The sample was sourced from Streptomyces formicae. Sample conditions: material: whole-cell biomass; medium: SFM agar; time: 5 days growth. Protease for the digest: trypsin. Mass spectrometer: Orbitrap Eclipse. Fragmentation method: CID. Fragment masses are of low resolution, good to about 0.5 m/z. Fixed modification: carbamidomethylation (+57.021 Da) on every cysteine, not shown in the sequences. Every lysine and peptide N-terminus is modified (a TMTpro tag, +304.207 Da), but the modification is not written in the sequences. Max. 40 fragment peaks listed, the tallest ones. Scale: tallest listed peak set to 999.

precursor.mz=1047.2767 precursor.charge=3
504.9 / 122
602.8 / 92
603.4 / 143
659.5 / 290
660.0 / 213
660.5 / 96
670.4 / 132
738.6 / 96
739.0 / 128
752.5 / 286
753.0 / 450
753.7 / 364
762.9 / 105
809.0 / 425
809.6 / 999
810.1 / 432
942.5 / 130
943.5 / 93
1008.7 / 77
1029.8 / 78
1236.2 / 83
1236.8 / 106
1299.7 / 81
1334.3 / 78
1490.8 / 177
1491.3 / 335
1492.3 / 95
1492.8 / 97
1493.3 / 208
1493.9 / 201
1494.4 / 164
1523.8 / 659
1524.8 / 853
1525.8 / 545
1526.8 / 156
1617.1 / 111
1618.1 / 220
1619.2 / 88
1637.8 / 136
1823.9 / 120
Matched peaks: 1523.8 = y14, 810.1 = y15-H2O++, 809.0 = b9++, 753.7 = y14-H2O++, 659.5 = b7++, 752.5 = b8++, 670.4 = y6, 942.5 = y9, 504.9 = b4++, 1617.1 = b9, 762.9 = y14++, 943.5 = y9 isotope, 602.8 = b6++, 1236.2 = b17++, 1008.7 = b4
Possible sequences:
1) AVTKPVLWLPQNEIANSPSTPLR | very likely, 90%
Precursor error: +1.0 ppm
Share of listed intensity explained: 37%
Bonds covered: 7 of 22
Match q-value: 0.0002
Observed mass: 3138.808 Da